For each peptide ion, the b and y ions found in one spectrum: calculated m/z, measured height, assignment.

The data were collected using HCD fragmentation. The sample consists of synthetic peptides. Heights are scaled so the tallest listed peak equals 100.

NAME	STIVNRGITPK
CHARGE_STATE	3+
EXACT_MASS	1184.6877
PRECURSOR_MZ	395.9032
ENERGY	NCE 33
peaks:
- 147.113, 28% y1
- 189.087, 23% b2
- 244.166, 100% y2
- 336.214, 1% y6^2+
- 345.213, 12% y3
- 393.235, 13% y7^2+
- 442.769, 60% y8^2+
- 458.297, 1% y4
- 499.311, 33% y9^2+
- 515.319, 4% y5
- 549.835, 4% y10^2+
- 671.420, 2% y6
- 785.463, 14% y7
- 841.489, 1% b8
- 884.531, 13% y8

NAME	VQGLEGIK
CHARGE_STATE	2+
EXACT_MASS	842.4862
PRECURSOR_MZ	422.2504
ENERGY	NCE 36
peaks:
- 147.113, 81% y1
- 228.134, 28% b2
- 260.197, 22% y2
- 285.156, 6% b3
- 317.218, 100% y3
- 446.261, 45% y4
- 559.345, 13% y5
- 616.366, 96% y6
- 744.425, 16% y7

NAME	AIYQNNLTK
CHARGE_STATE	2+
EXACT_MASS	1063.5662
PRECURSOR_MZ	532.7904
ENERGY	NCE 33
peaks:
- 147.113, 9% y1
- 185.128, 27% b2
- 248.160, 18% y2
- 348.192, 2% b3
- 359.198, 1% y6^2+
- 361.245, 7% y3
- 440.730, 8% y7^2+
- 475.287, 10% y4
- 589.330, 46% y5
- 717.389, 34% y6
- 880.452, 100% y7

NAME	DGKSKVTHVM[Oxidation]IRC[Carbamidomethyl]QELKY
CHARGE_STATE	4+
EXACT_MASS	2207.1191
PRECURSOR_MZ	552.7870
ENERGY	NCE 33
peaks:
- 173.056, 3% b2
- 182.081, 100% y1
- 301.151, 6% b3
- 308.177, 2% b6^2+
- 310.176, 25% y2
- 358.701, 1% b7^2+
- 388.183, 8% b4
- 423.260, 6% y3
- 427.230, 16% b8^2+
- 452.565, 1% y10^3+
- 476.764, 10% b9^2+
- 498.251, 5% y11^3+
- 516.278, 5% b5
- 531.934, 5% y12^3+
- 550.282, 5% b10^2+
- 552.948, 11% b14^3+
- 555.292, 3% y8^2+
- 564.957, 1% y13^3+
- 595.963, 37% b15^3+
- 607.655, 2% y14^3+
- 615.346, 8% b6
- 628.810, 5% y9^2+
- 633.657, 9% b16^3+
- 636.666, 11% y15^3+
- 676.356, 8% b17^3+
- 678.344, 6% y10^2+
- 679.364, 5% y16^3+
- 698.371, 2% y17^3+
- 746.874, 4% y11^2+
- 797.397, 5% y12^2+
- 846.932, 3% y13^2+
- 853.453, 2% b8
- 893.440, 12% b15^2+
- 949.982, 5% b16^2+

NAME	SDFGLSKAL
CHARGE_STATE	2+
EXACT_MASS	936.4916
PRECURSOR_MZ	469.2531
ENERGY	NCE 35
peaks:
- 132.102, 29% y1
- 203.066, 78% b2
- 203.139, 14% y2
- 266.179, 2% y5^2+
- 331.234, 45% y3
- 350.135, 7% b3
- 368.224, 27% y7^2+
- 407.156, 16% b4
- 418.266, 65% y4
- 520.240, 7% b5
- 531.350, 25% y5
- 588.372, 100% y6
- 607.272, 2% b6
- 735.440, 25% y7
- 806.404, 8% b8
- 850.467, 4% y8

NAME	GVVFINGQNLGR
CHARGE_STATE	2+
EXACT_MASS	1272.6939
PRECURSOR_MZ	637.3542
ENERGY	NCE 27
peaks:
- 157.097, 18% b2
- 175.119, 5% y1
- 232.140, 11% y2
- 256.166, 55% b3
- 345.224, 5% y3
- 379.699, 2% y7^2+
- 403.234, 23% b4
- 436.241, 5% y8^2+
- 459.267, 13% y4
- 509.775, 16% y9^2+
- 516.318, 10% b5
- 559.309, 7% y10^2+
- 587.326, 7% y5
- 644.347, 39% y6
- 758.390, 100% y7
- 871.474, 58% y8
- 1018.543, 53% y9
- 1117.611, 9% y10

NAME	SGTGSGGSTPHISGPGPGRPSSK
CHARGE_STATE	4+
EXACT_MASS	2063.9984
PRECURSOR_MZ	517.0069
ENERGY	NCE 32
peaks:
- 145.061, 33% b2
- 147.113, 46% y1
- 234.145, 9% y2
- 246.108, 19% b3
- 364.706, 14% y7^2+
- 426.230, 11% y13^3+
- 441.743, 33% y9^2+
- 458.581, 31% y14^3+
- 470.254, 18% y10^2+
- 513.770, 43% y11^2+
- 540.281, 30% y17^3+
- 559.289, 100% y18^3+
- 570.312, 29% y12^2+
- 588.299, 70% y19^3+
- 607.306, 37% y20^3+
- 638.841, 13% y13^2+
- 687.368, 76% y14^2+
- 728.405, 14% y7
- 737.892, 16% y15^2+
- 809.918, 24% y17^2+
- 838.429, 57% y18^2+
- 1026.533, 20% y11

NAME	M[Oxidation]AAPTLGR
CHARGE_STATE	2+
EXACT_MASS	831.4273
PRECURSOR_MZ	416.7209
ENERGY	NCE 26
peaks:
- 175.119, 3% y1
- 219.080, 42% b2
- 232.140, 2% y2
- 272.166, 11% y5^2+
- 290.117, 31% b3
- 307.685, 3% y6^2+
- 345.224, 2% y3
- 446.272, 3% y4
- 543.325, 100% y5
- 614.362, 29% y6
- 685.399, 8% y7

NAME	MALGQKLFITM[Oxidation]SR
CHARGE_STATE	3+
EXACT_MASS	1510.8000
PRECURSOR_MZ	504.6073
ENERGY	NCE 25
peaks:
- 175.119, 1% y1
- 203.085, 38% b2
- 205.097, 1% y3^2+
- 255.621, 3% y4^2+
- 262.151, 3% y2
- 312.163, 3% y5^2+
- 315.176, 1% b6^2+
- 316.169, 6% b3
- 371.718, 1% b7^2+
- 373.190, 1% b4
- 385.697, 1% y6^2+
- 409.186, 4% y3
- 442.239, 1% y7^2+
- 445.252, 3% b8^2+
- 501.249, 2% b5
- 501.794, 1% b9^2+
- 506.286, 7% y8^2+
- 510.234, 23% y4
- 552.318, 1% b10^2+
- 570.316, 3% y9^2+
- 598.826, 43% y10^2+
- 623.318, 14% y5
- 625.835, 48% b11^2+
- 629.344, 3% b6
- 655.368, 100% y11^2+
- 690.887, 63% y12^2+
- 742.428, 4% b7
- 770.387, 12% y6
- 883.471, 6% y7
- 889.496, 5% b8
- 1002.581, 1% b9
- 1011.566, 1% y8
- 1196.646, 1% y10